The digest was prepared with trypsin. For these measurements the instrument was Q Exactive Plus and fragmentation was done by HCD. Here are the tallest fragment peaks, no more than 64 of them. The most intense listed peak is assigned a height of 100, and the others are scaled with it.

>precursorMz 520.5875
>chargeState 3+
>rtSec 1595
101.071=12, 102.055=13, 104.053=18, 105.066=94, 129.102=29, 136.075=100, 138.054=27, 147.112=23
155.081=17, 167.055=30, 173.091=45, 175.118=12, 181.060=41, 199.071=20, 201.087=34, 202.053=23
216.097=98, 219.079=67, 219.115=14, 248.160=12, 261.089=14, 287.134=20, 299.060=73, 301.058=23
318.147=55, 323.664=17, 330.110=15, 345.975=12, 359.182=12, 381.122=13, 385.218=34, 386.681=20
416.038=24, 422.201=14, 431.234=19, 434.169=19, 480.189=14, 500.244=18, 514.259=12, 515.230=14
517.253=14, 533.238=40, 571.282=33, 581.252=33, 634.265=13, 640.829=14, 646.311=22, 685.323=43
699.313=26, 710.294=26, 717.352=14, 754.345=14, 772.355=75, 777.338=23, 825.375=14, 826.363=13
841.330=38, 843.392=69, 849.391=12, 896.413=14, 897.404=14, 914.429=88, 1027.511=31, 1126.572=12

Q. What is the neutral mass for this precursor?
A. The neutral mass is 1558.741 Da, from (m/z − 1.00728) × 3.

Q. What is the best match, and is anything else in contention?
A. SQAM(+15.99)VLAASNADHTK
Conf.: 99%

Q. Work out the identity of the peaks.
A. y1 = 147.112, y2 = 248.160, y3 = 385.218, y4 = 500.244, y5 = 571.282, y6 = 685.323, y7 = 772.355, y7(2+) = 386.681, y8 = 843.392, y8(2+) = 422.201, y9 = 914.429, y10 = 1027.511, y10(2+) = 514.259, y11 = 1126.572, b2 = 216.097, b3 = 287.134, b4 = 434.169, b5 = 533.238, b7 = 717.352, y1-H2O = 129.102, y7-H2O = 754.345, y8-H2O = 825.375, y8-NH3 = 826.363, y9-H2O = 896.413, y9-NH3 = 897.404, b2-NH3 = 199.071, b5-H2O = 515.230, int. AM(+15.99) = 219.079, int. AM(+15.99)V = 318.147, int. AM(+15.99)VL = 431.234, imm(Q) = 101.071, imm(M) = 104.053